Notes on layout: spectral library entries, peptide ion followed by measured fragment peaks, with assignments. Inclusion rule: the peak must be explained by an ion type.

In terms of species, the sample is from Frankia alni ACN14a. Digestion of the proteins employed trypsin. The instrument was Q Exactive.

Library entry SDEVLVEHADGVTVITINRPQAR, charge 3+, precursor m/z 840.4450
175.072 3 a2
175.119 7 y1
185.165 6 internal VL-28
201.123 3 internal VT
203.066 21 b2
213.160 5 internal VL
229.118 7 internal EV
267.108 2 internal EH
314.099 3 b3-18
332.109 60 b3
342.202 4 internal EVL
344.145 5 internal DEV
366.179 3 internal VEH
403.182 11 a4
413.166 6 b4-18
431.177 47 b4
471.268 7 y4
516.267 8 a5
526.250 6 b5-18
544.261 24 b5
615.336 3 a6
634.877 4 y11^2
643.329 8 b6
712.920 61 y13^2
724.384 5 y6-17
730.080 8 y20^3
770.433 27 y14^2
772.374 4 b7
773.092 7 y21^3
805.952 50 y15^2
834.439 3 p-18^3
837.466 3 y7-17
865.975 6 y16-17^2
874.482 80 y16^2
909.434 5 b8
929.998 13 y17-18^2
939.004 100 y17^2
980.024 4 y18-17^2
988.538 65 y18^2
1036.574 5 y19-17^2
1045.079 47 y19^2
1051.601 5 y9-17
1094.615 6 y20^2
1251.719 3 y11-17
1252.717 3 y11-17 isotope
1424.830 3 y13
Confidence: 0.99

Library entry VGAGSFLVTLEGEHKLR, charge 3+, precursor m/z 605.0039
129.066 9 internal GA
129.102 28 a2
157.097 68 b2
173.129 16 internal VT-28
175.119 49 y1
183.113 14 internal VT-18
185.165 83 internal LV-28
201.123 13 internal VT
207.113 17 internal SF-28
213.160 24 internal LV
228.135 13 b3
233.165 10 internal FL-28
235.108 13 internal SF
261.160 16 internal FL
274.120 13 internal GSF-18
288.204 11 y2
292.129 12 internal GSF
405.214 12 internal GSFL
491.279 10 y8^2
541.802 29 y9^2
553.356 19 y4
591.336 28 y10^2
614.327 9 b7-18
647.878 24 y11^2
721.415 14 y12^2
739.422 51 y6
793.446 16 y14^2
828.958 12 y15^2
829.456 13 y15^2 isotope
857.468 32 y16^2
868.463 53 y7
981.550 41 y8
1082.597 100 y9
1181.666 55 y10
1294.758 16 y11
Confidence: 0.99

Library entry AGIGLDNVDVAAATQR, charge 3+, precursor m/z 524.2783
115.087 16 internal AA-28
143.082 15 internal AA
143.118 14 internal GI-28
171.113 10 internal GI
175.119 33 y1
187.108 12 internal VD-28
214.119 6 internal NV
215.102 8 internal VD
230.077 9 internal DN
242.150 8 b3
264.649 9 y5-18^2
286.149 9 y2-17
299.173 12 b4
303.177 10 y2
329.146 9 internal DNV
384.261 14 a5
387.199 6 y3-17
404.225 43 y3
412.253 11 b5
444.173 8 internal DNVD
457.250 7 y4-18
475.262 78 y4
527.282 5 b6
528.290 9 y5-18
546.300 100 y5
599.325 6 y6-18
617.337 92 y6
624.300 13 b7-17
641.325 7 b7
716.406 23 y7
740.389 8 b8
831.434 34 y8
837.411 5 b9-18
855.421 41 b9
954.489 10 b10
Confidence: 0.99